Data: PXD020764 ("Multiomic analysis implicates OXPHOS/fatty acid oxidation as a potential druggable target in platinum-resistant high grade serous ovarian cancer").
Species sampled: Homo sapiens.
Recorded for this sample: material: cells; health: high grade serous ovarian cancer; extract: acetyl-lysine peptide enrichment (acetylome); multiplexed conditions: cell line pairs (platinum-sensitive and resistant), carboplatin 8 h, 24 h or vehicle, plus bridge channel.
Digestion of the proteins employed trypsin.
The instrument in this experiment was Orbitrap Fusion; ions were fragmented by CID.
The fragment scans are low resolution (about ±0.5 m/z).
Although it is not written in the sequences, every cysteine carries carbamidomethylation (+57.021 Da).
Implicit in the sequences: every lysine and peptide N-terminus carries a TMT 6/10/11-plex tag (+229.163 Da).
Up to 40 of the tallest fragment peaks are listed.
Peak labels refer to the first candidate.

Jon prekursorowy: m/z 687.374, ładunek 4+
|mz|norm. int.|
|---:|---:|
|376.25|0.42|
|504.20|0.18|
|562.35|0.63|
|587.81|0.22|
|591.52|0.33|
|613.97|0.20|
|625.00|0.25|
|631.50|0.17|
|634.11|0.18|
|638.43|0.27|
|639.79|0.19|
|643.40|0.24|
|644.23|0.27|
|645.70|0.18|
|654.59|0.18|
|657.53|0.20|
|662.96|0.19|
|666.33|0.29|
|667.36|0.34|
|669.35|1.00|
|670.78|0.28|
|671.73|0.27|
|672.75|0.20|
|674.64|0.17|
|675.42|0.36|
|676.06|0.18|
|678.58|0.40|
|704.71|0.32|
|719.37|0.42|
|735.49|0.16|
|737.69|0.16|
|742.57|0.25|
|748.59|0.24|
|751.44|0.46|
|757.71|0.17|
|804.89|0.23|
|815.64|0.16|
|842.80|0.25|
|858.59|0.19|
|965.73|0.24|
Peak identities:
376.25	y1 +K
591.52	y3 +SQ
704.71	y4 +L
737.69	y10(2+)
751.44	b11(2+)
965.73	b14(2+) +WNQ
742.57	b11-H2O(2+)
First choice: NQHFDGFVVEVWNQLLSQK
Estimated confidence: firm, 99%
PTMs: only the fixed ones
Molecular formula: C121[13C]8H194N30[15N]2O34
Backbone bonds with an ion: 6 of 18
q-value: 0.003
Protein: Chitinase domain-containing protein 1 (CHID1, Q9BWS9)
Position in protein: 183-201
Observed mass: 2745.467 Da
Order not fixed by the main ion series: N1-V9, E10-V11, W12-Q14, S17-Q18